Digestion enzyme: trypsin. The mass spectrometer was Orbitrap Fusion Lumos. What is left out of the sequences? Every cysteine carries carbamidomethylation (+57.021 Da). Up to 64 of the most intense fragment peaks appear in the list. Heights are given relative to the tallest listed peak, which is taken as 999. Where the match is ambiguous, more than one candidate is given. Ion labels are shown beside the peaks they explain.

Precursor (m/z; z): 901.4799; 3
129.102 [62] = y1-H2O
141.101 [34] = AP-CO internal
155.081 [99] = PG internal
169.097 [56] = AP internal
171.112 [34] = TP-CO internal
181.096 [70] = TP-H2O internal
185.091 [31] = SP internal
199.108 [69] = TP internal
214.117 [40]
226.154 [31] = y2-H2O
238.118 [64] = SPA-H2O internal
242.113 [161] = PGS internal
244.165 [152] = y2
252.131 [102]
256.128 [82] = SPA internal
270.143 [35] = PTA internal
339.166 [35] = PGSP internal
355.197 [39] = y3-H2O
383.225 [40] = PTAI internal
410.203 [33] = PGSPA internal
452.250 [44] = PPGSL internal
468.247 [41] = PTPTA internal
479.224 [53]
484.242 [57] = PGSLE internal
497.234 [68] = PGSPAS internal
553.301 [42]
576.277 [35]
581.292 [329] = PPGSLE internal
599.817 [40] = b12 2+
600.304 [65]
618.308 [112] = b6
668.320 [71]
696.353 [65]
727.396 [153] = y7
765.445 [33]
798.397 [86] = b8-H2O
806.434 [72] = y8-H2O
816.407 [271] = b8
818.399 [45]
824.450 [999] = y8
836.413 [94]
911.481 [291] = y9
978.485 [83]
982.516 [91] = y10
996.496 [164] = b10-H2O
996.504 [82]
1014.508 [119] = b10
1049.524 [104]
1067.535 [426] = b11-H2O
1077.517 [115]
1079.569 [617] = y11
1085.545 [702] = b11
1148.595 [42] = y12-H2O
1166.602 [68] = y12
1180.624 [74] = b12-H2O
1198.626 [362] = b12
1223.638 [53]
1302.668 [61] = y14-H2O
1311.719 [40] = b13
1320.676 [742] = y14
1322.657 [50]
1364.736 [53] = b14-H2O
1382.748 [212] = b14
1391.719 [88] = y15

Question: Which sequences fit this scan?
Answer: KADTTTPTPTAILAPGSPASPPGSLEPK (99%)

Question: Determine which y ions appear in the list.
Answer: y2, y7, y8, y9, y10, y11, y12, y14 and y15.